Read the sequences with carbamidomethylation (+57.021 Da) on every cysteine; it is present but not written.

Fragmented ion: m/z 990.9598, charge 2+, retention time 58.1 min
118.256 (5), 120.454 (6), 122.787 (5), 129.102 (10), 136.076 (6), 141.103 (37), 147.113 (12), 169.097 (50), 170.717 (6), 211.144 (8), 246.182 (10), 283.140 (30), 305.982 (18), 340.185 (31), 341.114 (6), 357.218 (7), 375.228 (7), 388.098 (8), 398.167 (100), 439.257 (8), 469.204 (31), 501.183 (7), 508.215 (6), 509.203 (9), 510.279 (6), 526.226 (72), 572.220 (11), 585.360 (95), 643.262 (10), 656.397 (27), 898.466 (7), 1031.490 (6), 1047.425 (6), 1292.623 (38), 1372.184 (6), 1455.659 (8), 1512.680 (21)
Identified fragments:
mz,ion
147.113,y1 +K
246.182,y2 +V
375.228,y3 +E
585.360,y5 +PI
656.397,y6 +A
1292.623,y11
169.097,b2 +(+26)-AA
283.140,b3 +N
398.167,b4 +D
469.204,b5 +A
526.226,b6 +G
129.102,y1-H2O
357.218,y3-H2O
898.466,y8-H2O
508.215,b6-H2O
509.203,b6-NH3
1047.425,b10-H2O
141.103,a2
211.144,internal PI
340.185,internal PIE
439.257,internal PIEV
136.076,Y immonium
What it could be: {"(+26)-AANDAGYFNDEMAPIEVK": "highly likely"}
Precursor error: +5.8 ppm; Explained intensity: 82%; Bonds covered: 11 of 17; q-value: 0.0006; Taxon: Homo sapiens; Measured neutral mass: 1979.905 Da; Residues the ladder does not order: A1-A2, F8-M12, P14-I15

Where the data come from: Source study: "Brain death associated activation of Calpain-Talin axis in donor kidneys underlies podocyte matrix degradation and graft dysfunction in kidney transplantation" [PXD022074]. Organism of origin: Homo sapiens. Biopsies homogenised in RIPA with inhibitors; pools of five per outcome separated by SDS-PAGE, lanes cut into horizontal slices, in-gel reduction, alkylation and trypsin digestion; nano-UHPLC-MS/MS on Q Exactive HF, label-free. Sample conditions: run type: fraction series; material: kidney cortex biopsy, pooled; fraction: gel slice 15. The digestion used trypsin. Spectra were acquired on Q Exactive HF.